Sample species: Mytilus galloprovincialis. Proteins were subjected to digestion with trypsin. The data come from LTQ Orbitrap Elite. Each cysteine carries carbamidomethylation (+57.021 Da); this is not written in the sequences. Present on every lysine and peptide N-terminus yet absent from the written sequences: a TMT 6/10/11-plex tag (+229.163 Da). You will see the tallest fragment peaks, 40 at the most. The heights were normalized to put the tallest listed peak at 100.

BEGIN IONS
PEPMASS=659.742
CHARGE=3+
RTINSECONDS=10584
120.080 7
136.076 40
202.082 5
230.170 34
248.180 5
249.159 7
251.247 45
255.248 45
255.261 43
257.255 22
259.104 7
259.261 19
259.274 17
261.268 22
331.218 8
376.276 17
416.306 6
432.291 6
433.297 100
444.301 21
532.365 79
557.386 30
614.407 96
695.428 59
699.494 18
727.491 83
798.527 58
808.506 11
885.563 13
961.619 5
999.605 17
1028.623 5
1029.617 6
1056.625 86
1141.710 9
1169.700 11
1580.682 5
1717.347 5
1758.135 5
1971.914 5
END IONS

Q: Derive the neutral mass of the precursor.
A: 1976.204 Da. Working: subtract the proton mass 1.00728 from the m/z, then multiply by 3.

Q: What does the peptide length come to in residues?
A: The peptide is 16 residues long.

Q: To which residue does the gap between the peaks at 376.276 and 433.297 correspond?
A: Observed 57.021, residue mass 57.021, matched to glycine (G).

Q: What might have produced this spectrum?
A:
1. TLLGLASGGGLLYVGK 99%

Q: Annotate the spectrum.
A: immonium Y 136.076, int(SGG) 202.082, tag ion 230.170, int(SGGG) 259.104, b1 331.218, y1 376.276, a2 416.306, y2 433.297, b2 444.301, y3 532.365, b3 557.386, b4 614.407, y4 695.428, a5 699.494, b5 727.491, b6 798.527, y5 808.506, b7 885.563, b9 999.605, a10 1028.623, b10 1056.625, a11 1141.710, b11 1169.700

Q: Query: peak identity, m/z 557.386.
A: m/z 557.386 corresponds to b3, i.e. the first 3 residues (TLL), charge 1+.

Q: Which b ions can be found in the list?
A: b1, b2, b3, b4, b5, b6, b7, b9, b10 and b11.

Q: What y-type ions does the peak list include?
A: y1, y2, y3, y4 and y5.

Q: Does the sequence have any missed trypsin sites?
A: Missed sites: 0.